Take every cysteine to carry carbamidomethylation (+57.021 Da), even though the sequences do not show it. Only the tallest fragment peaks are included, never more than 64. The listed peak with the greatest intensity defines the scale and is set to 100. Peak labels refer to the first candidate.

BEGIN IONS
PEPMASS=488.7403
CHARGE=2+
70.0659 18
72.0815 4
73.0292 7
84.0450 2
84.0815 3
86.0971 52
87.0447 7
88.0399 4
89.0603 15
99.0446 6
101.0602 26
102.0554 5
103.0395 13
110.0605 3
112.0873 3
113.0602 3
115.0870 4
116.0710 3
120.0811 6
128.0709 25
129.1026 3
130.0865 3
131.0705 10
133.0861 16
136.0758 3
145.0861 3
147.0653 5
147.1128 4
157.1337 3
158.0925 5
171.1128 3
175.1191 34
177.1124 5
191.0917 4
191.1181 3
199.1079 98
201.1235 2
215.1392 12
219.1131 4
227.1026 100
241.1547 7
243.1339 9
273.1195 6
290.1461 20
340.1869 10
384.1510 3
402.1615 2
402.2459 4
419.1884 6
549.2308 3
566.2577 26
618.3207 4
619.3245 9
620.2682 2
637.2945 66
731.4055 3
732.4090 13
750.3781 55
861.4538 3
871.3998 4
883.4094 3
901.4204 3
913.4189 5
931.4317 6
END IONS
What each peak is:
a1 70.07
imm(E-H2O) 84.05
imm(L/I) 86.10
imm(D) 88.04
imm(E) 102.06
imm(R-NH3) 112.09
imm(F) 120.08
y1-NH3 158.09
y1 175.12
int(AF-CO) 191.12
a2 199.11
int(EI-CO) 215.14
int(AF) 219.11
b2 227.10
int(EI) 243.13
y2-NH3 273.12
y2 290.15
b3 340.19
y3-NH3 402.16
y3 419.19
y4-NH3 549.23
y4 566.26
y5-NH3 620.27
y5 637.29
y6 750.38
Best match: [Delta:H(2)C(2)]-AEIAFEDR [0.85] or none of these [0.15]
PTMs: an acetaldehyde adduct on the N-terminus
Monoisotopic mass: 975.4662 Da
Error: -0.1 ppm
Bond coverage: 6 of 7
Observed mass: 975.466 Da

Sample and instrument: Species listed for the study: Homo sapiens and Mus musculus. Sample details: strain: C2 myotubes; material: myotube lysate pull-down eluate (gel band). Protease: trypsin. The instrument used was Q Exactive. Charge deconvolution was applied to those fragments whose charge was readable.